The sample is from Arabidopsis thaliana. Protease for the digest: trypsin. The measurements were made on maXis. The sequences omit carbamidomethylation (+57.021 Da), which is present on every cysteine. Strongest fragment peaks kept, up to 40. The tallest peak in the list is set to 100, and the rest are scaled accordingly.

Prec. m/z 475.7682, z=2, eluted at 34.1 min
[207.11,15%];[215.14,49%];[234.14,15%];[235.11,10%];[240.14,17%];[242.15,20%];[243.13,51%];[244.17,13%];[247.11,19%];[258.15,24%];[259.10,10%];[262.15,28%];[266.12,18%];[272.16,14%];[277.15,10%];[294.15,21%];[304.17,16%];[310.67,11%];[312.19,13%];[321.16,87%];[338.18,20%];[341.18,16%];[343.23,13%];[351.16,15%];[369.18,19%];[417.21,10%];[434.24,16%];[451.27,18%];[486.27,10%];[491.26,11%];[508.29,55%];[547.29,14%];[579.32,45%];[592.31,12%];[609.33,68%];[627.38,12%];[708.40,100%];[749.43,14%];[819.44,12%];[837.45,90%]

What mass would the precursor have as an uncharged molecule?
(m/z − 1.00728) × 2 = 949.522 Da.

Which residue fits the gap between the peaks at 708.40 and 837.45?
The interval measures 129.05 and matches glutamate (E), residue mass 129.04.

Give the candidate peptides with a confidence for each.
IEVTGIYR [firm, 99%]

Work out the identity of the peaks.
{"a2": 215.14, "int(VTG-H2O)": 240.14, "b2": 243.13, "int(VTG)": 258.15, "int(TGI)": 272.16, "int(IY)": 277.15, "y2-NH3": 321.16, "y2": 338.18, "y3-NH3": 434.24, "y3": 451.27, "y4-NH3": 491.26, "y4": 508.29, "y5-NH3": 592.31, "y5": 609.33, "y6": 708.40, "y7-H2O": 819.44, "y7": 837.45}

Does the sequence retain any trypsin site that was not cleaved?
None.